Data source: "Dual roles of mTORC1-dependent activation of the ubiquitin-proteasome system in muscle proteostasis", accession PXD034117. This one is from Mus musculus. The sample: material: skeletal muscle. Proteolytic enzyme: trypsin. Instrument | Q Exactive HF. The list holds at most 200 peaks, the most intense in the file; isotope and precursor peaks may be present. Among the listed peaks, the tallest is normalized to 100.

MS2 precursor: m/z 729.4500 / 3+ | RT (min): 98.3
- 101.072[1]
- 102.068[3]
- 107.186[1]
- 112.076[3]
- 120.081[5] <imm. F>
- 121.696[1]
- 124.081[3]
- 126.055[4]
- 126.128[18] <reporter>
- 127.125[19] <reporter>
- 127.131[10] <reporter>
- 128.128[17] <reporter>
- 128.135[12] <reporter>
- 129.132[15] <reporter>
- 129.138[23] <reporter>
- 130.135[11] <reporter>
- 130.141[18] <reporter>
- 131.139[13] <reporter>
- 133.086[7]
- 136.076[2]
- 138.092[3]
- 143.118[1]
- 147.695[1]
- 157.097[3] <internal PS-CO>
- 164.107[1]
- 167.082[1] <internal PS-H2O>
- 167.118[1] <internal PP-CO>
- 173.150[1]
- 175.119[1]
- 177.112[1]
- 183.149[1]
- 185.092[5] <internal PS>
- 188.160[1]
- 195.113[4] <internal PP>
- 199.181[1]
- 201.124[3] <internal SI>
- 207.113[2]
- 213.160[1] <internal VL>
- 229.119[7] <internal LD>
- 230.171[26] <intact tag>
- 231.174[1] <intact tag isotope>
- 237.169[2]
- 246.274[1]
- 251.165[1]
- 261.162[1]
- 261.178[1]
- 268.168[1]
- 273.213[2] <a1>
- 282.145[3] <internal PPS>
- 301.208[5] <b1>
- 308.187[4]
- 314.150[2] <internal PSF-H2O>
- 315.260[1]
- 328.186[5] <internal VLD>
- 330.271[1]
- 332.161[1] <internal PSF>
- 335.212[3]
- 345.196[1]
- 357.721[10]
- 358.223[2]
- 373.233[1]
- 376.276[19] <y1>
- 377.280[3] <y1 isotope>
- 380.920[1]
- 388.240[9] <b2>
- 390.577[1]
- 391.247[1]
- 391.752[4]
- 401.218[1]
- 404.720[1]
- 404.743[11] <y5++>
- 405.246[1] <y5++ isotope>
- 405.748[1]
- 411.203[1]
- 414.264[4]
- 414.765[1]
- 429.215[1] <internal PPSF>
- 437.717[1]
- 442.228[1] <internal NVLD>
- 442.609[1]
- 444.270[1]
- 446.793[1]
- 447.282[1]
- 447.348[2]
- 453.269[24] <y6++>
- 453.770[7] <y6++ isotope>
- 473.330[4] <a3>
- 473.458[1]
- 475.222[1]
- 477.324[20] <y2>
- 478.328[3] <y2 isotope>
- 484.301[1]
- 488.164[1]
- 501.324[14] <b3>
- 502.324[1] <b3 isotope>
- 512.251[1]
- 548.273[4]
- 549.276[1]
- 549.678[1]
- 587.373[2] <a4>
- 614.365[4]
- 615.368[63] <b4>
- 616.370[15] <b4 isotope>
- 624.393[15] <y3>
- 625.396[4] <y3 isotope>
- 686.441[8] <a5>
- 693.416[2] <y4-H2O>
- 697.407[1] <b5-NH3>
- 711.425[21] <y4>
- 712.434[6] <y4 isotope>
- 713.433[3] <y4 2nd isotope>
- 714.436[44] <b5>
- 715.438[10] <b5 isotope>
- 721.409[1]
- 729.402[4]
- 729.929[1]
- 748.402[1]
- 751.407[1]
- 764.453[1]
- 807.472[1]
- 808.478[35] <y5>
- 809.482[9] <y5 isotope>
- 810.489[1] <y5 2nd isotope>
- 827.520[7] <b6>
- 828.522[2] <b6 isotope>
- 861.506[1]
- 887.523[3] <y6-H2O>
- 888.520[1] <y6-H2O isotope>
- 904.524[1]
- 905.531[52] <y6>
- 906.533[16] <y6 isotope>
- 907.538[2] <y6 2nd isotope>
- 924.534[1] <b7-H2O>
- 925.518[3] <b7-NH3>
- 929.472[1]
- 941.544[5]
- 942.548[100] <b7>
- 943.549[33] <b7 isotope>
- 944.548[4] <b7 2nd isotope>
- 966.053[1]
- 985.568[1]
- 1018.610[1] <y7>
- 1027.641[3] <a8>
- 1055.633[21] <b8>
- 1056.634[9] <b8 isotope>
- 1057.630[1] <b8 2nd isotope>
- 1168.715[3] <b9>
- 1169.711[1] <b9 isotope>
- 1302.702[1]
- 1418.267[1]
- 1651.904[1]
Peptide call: (tmt)-ASINVLDLIIPPSFTK(tmt) (very strong, 99%)
Modifications: a TMT 6/10/11-plex tag on the N-terminus and a TMT 6/10/11-plex tag on K16
Calculated mass: 2185.3128 Da
Error: +7.0 ppm
Matched intensity: 87%
Cleavages seen: 15 of 15
Precursor neutral mass: 2185.328 Da
Residues the ladder does not order: none